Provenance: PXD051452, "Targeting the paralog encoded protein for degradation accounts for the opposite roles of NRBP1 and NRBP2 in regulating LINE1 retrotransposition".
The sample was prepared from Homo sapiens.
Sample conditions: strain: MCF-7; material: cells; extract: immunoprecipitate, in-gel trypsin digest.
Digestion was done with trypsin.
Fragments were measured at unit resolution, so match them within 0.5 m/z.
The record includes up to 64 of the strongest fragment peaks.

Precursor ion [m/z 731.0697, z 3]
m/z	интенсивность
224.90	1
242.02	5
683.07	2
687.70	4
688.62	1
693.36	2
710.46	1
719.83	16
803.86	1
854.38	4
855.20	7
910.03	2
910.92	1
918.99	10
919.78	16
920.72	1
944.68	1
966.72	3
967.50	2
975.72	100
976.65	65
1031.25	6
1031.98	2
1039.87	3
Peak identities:
m/z 854.38: y14^2+
m/z 918.99: y15^2+ +E
m/z 975.72: y16^2+ +L
m/z 1039.87: y17^2+ +Q
m/z 242.02: b2 +LQ
m/z 966.72: y16-18^2+
Putative peptide: LQLETEIEALKE[Methyl]ELLFMK (speculative, 10%); or LQLETEIEALKEE[Methyl]LLFMK (speculative, 10%); or LQLETEIE[Methyl]ALKEELLFMK (speculative, 10%); or LQLETE[Methyl]IEALKEELLFMK (speculative, 10%)
Positional isomers that this scan does not fully resolve.
Neutral mass: 2190.187 Da